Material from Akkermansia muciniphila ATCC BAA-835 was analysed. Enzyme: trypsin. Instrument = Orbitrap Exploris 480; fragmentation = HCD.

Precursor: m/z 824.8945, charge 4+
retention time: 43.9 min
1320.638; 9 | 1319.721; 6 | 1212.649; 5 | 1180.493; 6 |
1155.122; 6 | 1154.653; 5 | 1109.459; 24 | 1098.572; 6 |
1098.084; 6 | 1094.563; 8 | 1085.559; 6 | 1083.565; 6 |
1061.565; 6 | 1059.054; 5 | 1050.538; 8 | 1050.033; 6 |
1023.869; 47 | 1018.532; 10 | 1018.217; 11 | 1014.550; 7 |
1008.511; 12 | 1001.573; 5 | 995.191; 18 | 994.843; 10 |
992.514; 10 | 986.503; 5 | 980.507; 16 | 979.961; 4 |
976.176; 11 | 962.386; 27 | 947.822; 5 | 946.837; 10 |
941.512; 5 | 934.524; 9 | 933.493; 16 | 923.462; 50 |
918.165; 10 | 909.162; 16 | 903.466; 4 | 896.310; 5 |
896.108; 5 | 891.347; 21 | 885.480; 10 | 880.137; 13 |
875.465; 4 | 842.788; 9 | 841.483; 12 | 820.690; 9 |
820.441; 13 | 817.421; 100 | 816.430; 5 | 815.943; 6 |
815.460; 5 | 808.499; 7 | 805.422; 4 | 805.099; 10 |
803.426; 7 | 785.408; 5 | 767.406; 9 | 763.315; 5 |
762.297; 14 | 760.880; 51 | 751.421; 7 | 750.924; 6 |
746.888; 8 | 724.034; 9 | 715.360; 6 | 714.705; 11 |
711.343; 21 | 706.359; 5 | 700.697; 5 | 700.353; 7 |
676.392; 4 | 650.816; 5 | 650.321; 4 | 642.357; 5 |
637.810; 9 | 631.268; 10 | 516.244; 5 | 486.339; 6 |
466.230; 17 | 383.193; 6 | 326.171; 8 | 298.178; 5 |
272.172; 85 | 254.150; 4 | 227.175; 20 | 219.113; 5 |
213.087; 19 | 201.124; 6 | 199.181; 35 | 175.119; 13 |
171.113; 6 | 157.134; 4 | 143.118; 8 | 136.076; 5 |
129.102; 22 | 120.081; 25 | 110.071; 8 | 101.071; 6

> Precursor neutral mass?
A neutral mass of 3295.549 Da follows from (m/z − 1.00728) × 4.

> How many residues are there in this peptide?
A total of 30 residues.

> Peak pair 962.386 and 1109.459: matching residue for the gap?
Here the gap is 147.073, a match for phenylalanine (F) with its residue mass of 147.068.

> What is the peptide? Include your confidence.
GREVISPGHPEDFVLPDLGTAFAEMDEDPR (99%)

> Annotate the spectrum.
175.119: y1
272.172: y2
516.244: y4
631.268: y5
891.347: y7
962.386: y8
1109.459: y9
1180.493: y10
642.357: b6
933.493: b9
637.810: b12(2+)
711.343: b13(2+)
760.880: b14(2+)
817.421: b15(2+)
923.462: b17(2+)
1008.511: b19(2+)
706.359: b20(3+)
1094.563: b21(2+)
1050.033: b20-18(2+)
1085.559: b21-18(2+)
143.118: int LG-28
171.113: int LG
201.124: int IS
213.087: int PD
219.113: int AF
298.178: int ISP
326.171: int LPD
383.193: int PDLG
110.071: immonium H
120.081: immonium F
1050.538: b20-18(2+) iso1

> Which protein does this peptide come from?
Protein translocase subunit SecA (secA, B2UPV6), residues 427 to 456.

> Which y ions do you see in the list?
y1, y2, y4, y5, y7, y8, y9 and y10.

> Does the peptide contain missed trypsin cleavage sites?
1: after R2.

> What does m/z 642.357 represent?
The signal at m/z 642.357 is annotated b6: the first 6 residues (GREVIS), charge 1+.